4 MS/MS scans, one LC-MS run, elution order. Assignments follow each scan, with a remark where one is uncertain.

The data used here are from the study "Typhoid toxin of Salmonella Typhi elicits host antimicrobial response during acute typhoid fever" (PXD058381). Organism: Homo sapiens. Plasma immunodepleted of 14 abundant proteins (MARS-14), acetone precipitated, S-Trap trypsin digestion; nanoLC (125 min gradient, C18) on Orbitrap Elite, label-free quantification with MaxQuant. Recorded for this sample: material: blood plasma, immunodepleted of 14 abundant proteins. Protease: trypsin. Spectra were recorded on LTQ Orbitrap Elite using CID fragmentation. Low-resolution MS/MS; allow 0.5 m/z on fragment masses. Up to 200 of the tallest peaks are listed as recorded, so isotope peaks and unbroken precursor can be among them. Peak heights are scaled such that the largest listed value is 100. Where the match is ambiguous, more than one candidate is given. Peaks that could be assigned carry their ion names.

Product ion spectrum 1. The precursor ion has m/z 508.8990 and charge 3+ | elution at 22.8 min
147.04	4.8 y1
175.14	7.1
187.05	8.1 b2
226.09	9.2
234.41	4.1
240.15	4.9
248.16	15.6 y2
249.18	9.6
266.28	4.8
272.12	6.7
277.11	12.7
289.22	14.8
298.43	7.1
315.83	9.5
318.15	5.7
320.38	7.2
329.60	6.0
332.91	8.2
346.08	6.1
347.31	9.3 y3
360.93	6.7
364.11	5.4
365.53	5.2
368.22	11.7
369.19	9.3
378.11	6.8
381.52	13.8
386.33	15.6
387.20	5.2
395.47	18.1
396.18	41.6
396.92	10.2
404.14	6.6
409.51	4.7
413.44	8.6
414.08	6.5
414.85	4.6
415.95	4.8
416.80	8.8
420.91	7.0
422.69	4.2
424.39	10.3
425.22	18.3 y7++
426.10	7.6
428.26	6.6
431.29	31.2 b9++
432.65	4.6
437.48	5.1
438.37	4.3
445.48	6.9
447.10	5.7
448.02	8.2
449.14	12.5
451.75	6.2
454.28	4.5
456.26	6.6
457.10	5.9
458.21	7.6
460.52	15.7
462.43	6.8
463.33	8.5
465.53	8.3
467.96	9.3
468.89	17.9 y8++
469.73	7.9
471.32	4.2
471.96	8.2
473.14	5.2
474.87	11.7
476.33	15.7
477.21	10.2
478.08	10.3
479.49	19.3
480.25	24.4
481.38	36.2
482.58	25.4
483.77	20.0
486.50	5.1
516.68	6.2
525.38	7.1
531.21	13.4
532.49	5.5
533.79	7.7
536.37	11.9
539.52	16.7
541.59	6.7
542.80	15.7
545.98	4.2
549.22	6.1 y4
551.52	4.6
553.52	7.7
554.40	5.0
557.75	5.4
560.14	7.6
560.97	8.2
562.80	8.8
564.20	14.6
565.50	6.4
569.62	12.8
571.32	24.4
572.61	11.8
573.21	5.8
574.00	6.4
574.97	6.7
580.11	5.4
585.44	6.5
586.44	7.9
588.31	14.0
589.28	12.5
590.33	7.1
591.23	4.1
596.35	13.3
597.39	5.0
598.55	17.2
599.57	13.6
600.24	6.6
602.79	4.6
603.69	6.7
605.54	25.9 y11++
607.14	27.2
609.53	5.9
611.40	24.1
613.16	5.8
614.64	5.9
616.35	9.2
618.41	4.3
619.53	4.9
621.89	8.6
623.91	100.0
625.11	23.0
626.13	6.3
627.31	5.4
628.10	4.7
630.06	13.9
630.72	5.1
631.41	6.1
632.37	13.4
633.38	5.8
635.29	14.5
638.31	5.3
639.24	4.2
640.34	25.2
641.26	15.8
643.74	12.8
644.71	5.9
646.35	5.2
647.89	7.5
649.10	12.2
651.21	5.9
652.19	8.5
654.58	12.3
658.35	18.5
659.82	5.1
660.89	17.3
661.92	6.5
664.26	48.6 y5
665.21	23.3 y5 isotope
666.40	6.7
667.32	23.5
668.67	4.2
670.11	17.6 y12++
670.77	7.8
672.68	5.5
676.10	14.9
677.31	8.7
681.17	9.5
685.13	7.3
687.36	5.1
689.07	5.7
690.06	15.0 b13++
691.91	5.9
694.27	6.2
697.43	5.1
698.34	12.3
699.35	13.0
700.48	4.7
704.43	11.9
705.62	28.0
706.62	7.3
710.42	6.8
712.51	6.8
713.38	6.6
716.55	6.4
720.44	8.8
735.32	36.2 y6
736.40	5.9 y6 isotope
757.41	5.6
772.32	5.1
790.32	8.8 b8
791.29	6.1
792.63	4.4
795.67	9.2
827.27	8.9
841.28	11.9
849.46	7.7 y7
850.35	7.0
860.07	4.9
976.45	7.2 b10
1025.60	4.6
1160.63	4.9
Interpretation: VSEADSSNADW[+15.9949]VTK [more likely than not]
Precursor neutral mass: 1523.675 Da

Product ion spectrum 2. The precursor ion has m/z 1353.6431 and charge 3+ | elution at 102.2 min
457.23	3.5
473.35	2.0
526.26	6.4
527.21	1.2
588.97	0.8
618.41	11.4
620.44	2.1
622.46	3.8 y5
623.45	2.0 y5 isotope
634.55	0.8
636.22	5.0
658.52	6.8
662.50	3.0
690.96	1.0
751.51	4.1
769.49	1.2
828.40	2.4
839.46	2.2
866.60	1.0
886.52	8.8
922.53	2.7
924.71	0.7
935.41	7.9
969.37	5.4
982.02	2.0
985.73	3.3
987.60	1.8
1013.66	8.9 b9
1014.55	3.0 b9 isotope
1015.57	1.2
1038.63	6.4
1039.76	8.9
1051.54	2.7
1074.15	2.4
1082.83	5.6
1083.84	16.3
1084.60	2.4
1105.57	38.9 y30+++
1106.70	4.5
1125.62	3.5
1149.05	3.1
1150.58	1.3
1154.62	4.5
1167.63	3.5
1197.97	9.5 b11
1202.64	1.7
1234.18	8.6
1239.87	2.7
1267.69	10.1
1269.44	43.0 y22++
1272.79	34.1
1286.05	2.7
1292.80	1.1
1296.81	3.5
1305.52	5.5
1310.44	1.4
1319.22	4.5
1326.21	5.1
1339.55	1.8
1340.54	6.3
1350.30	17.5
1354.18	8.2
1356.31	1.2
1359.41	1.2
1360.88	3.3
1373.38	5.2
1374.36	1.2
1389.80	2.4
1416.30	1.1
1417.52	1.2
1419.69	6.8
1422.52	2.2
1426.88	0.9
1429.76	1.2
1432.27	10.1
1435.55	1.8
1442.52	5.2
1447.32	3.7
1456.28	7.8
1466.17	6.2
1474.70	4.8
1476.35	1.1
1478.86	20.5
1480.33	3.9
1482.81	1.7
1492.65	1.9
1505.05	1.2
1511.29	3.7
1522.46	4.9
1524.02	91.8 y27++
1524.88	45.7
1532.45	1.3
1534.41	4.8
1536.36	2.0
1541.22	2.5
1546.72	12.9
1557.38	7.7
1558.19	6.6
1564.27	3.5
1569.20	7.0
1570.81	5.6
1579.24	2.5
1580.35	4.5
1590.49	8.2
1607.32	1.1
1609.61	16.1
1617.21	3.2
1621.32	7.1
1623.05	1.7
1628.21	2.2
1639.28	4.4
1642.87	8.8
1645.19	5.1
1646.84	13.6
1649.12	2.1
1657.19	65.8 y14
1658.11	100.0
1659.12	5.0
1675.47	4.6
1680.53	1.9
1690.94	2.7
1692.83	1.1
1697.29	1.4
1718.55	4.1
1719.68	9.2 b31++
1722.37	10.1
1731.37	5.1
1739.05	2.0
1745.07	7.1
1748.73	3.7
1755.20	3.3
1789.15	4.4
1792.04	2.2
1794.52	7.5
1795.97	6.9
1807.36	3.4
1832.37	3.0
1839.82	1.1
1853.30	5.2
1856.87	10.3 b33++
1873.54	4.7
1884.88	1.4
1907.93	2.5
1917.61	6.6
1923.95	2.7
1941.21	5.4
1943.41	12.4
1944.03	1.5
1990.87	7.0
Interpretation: LLQDEFPGIPSPLDAAVEC[+57.0215]HRGEC[+57.0215]Q[+0.9840]AEGVLFFQGDR [less likely] / LLQDEFPGIPSPLDAAVEC[+57.0215]HR[+0.9840]GEC[+57.0215]QAEGVLFFQGDR [less likely]
These differ only in where the modification sits.
Precursor neutral mass: 4057.907 Da

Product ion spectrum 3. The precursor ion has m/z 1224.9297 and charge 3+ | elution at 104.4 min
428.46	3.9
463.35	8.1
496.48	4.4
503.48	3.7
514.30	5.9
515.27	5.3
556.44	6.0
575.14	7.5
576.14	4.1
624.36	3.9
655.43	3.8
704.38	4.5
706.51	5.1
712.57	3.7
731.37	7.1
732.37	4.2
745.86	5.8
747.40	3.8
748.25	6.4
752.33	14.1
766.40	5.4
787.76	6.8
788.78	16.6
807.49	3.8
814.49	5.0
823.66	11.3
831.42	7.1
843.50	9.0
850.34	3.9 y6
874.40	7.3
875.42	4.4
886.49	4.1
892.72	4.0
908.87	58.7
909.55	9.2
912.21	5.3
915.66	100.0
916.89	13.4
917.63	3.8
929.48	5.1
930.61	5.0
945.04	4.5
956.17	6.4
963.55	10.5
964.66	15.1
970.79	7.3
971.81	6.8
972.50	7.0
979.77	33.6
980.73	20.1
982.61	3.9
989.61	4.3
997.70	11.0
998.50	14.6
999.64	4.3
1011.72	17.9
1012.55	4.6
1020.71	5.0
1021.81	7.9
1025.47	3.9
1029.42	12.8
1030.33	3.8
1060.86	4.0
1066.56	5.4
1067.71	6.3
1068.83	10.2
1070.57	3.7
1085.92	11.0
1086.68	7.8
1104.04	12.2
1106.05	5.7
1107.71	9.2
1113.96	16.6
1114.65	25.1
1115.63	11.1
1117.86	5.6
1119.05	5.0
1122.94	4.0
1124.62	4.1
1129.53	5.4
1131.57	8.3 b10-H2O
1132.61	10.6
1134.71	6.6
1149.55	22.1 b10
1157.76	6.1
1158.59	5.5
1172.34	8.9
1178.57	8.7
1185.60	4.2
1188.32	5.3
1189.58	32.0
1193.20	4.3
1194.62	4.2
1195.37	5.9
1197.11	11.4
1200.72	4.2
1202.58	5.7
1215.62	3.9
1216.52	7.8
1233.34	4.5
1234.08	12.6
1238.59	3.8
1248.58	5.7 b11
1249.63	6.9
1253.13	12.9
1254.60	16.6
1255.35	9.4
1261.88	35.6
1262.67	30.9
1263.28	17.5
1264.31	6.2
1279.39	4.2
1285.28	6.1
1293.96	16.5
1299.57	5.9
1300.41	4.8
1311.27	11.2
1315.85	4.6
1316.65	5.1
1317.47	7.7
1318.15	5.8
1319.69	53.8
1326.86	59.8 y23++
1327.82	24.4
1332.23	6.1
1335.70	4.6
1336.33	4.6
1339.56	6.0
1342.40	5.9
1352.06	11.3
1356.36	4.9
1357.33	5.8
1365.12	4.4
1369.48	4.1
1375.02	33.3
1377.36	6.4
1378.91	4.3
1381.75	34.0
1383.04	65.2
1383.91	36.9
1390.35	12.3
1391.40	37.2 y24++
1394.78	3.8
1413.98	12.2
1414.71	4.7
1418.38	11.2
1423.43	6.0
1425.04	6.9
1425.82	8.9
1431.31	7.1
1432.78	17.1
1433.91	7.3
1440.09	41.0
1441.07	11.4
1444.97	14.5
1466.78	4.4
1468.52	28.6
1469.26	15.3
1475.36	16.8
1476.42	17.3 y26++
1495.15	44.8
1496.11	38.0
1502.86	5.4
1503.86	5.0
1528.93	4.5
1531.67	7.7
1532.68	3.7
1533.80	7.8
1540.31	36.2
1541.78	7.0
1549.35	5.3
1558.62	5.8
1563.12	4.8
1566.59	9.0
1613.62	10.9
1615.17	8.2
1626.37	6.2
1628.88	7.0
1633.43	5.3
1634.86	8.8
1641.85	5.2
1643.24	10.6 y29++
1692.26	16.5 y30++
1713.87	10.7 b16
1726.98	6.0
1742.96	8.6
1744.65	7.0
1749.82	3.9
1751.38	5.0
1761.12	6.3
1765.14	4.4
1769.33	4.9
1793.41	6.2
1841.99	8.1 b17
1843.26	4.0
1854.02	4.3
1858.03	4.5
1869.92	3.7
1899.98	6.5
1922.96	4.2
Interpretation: EC[+57.0215]VGFEAVQEVPVGLVQPASATLYDYYNP[+15.9949]ERR [less likely] / EC[+57.0215]VGFEAVQEVPVGLVQP[+15.9949]ASATLYDYYNPERR [less likely]
These differ only in where the modification sits.
Precursor neutral mass: 3671.767 Da

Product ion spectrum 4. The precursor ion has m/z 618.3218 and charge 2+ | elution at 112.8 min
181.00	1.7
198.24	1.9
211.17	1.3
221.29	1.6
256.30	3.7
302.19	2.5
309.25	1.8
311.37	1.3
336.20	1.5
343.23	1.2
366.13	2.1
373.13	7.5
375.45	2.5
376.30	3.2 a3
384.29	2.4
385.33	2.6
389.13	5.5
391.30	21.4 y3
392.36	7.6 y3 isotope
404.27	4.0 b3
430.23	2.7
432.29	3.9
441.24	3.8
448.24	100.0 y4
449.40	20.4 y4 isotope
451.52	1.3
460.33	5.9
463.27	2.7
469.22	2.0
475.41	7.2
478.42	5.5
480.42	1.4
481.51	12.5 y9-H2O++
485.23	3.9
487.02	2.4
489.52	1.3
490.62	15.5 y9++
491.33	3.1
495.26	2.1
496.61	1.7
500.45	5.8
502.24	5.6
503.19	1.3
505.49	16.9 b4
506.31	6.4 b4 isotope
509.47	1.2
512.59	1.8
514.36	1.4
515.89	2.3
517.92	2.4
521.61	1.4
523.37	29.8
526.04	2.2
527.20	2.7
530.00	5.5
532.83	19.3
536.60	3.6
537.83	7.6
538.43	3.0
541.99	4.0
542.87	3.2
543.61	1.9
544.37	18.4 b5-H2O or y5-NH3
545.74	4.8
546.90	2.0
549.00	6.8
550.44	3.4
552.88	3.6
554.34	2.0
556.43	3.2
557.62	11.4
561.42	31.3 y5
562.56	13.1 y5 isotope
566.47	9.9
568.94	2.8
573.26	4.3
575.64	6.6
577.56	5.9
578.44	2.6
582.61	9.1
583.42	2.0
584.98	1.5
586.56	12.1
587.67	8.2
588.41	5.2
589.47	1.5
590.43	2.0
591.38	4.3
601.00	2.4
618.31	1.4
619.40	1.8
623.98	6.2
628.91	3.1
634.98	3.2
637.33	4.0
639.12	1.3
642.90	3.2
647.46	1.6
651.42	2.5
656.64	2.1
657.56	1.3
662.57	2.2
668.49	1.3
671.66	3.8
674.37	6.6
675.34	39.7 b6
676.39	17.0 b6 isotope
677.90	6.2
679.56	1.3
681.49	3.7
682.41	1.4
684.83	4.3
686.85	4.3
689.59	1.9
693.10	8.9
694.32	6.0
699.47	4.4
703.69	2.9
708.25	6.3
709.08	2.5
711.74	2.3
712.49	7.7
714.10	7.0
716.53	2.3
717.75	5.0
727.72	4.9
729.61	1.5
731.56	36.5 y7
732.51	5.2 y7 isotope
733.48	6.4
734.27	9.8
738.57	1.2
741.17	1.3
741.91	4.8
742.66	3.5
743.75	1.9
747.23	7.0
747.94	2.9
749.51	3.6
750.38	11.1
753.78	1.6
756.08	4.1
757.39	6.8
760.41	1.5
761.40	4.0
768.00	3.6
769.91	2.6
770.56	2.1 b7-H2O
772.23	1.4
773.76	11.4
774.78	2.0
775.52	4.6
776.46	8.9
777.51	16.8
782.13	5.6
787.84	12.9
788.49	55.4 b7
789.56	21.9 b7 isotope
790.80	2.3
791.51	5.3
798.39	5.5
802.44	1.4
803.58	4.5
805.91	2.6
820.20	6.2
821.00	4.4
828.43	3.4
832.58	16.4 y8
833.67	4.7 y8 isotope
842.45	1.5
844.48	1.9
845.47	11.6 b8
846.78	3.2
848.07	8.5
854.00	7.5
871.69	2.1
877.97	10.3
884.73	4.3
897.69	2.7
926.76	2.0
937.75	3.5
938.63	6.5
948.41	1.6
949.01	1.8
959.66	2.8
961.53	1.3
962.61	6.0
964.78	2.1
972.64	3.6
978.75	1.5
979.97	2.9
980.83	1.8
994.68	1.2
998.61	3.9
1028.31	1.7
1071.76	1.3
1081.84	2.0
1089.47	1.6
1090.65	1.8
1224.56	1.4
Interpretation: [+27.9949]-DIFTGLIGPM[+15.9949]K [highly likely]
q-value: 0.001
Precursor neutral mass: 1234.629 Da